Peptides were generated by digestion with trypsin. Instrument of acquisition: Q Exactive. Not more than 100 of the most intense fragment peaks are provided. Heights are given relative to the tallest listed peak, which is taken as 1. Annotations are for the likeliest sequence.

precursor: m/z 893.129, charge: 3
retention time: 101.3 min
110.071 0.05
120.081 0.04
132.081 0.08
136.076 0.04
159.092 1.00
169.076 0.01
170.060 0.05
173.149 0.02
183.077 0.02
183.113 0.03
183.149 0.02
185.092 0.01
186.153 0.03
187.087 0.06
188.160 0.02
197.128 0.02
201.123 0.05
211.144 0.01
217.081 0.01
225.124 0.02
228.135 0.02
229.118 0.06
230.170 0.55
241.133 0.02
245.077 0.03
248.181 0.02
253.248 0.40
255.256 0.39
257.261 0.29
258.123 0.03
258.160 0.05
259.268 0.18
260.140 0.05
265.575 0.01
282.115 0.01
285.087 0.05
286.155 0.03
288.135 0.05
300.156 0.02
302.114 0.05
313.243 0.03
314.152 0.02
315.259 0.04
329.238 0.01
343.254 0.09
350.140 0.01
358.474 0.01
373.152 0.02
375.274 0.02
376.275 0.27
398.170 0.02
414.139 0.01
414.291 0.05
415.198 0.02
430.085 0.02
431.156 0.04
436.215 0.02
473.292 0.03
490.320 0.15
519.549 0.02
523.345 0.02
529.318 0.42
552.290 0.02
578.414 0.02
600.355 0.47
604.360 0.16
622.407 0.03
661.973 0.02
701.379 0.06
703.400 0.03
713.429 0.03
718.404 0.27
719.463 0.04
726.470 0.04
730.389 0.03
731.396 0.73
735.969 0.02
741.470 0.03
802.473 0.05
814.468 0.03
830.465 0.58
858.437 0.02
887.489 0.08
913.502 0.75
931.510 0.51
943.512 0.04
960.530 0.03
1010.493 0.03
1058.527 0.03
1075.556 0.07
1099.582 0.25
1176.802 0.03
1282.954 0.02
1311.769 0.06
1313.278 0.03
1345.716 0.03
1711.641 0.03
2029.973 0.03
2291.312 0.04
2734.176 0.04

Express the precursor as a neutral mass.
2676.365 Da, the result of (m/z minus 1.00728) times 3.

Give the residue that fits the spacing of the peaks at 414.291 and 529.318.
Observed difference: 115.027. Matching residue: aspartate (D). Residue mass: 115.027.

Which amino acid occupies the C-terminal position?
The residue is lysine (K).

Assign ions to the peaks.
imm(W) at 159.09, int VT-H2O at 183.11, int VT at 201.12, int DE-CO at 217.08, int IN at 228.14, int VE at 229.12, tag ion at 230.17, int DE at 245.08, int AW at 258.12, int WV-CO at 258.16, int TW-CO at 260.14, int WV at 286.16, int TW at 288.14, int VEA at 300.16, int WD at 302.11, a(1) at 315.26, b(1) at 343.25, int AWD at 373.15, y(1) at 376.28, b(2) at 414.29, int WVE at 415.20, int WDE at 431.16, y(2)-NH3 at 473.29, y(2) at 490.32, b(3) at 529.32, b(4) at 600.36, y(3) at 604.36, y(4)-NH3 at 701.38, a(5) at 703.40, y(4) at 718.40, b(5) at 731.40, a(6) at 802.47, y(5)-NH3 at 814.47, b(6) at 830.47, b(7)-H2O at 913.50, b(7) at 931.51, y(6)-NH3 at 943.51, y(6) at 960.53, y(7)-NH3 at 1058.53, y(7) at 1075.56, b(8)-H2O at 1099.58

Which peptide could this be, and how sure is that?
[TMT6plex]-LADAMVTWVEAWDEINNNK[TMT6plex] 0.99

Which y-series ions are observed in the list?
y1, y2, y3, y4, y6 and y7.

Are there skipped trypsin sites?
Zero.

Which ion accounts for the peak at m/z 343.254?
m/z 343.254 is b(1): the first residue (L), charge 1+.